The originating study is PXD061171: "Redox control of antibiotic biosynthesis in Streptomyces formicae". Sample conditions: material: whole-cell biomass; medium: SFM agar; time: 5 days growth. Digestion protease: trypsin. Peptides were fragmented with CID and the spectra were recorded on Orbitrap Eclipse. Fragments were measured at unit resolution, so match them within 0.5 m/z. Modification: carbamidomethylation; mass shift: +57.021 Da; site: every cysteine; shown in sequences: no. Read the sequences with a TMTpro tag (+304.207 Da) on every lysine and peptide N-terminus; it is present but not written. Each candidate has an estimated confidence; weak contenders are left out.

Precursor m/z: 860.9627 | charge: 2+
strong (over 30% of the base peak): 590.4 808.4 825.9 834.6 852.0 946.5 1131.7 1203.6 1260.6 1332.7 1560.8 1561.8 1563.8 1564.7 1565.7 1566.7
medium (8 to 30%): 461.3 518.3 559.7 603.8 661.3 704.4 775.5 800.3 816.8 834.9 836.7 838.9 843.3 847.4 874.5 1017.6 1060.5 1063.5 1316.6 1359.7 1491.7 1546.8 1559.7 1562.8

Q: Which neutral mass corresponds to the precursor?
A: Take the m/z, subtract 1.00728, multiply what remains by 2, and you get 1719.911 Da.

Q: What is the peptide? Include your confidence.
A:
* GVEAWVAGEITER	high, 99%

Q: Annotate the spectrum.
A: b2 = 461.3 | y4 = 518.3 | b3 = 590.4 | b4 = 661.3 | y6 = 704.4 | y7 = 775.5 | b5 = 847.4 | precursor-H2O++ = 852.0 | y8 = 874.5 | b6 = 946.5 | b7 = 1017.6 | y9 = 1060.5 | y10 = 1131.7 | b9 = 1203.6 | y11 = 1260.6 | b10 = 1316.6 | y12 = 1359.7 | b12 = 1546.8